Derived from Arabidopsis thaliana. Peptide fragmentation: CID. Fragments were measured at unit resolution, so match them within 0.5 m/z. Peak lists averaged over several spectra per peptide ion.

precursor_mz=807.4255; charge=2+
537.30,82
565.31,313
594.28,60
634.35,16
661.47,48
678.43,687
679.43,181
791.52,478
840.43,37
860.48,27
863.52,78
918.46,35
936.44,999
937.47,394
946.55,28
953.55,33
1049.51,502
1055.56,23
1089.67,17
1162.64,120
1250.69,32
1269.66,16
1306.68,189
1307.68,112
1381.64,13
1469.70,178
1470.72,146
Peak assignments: 594.28: y5 | 936.44: y9 | 1049.51: y10 | 1162.64: y11 | 1306.68: y13 | 565.31: b4 | 678.43: b5 | 791.52: b6 | 634.35: y6-17 | 918.46: y9-18 | 946.55: b8-17 | 537.30: a4 | 679.43: b5 isotope | 937.47: y9 isotope | 1307.68: y13 isotope
First choice: (itraq4)-YGSLIIATGC(cam)TASR (90%)
Chemical formula: C66[13C]3H116N19[15N]O22S
Monoisotopic mass: 1612.8365 Da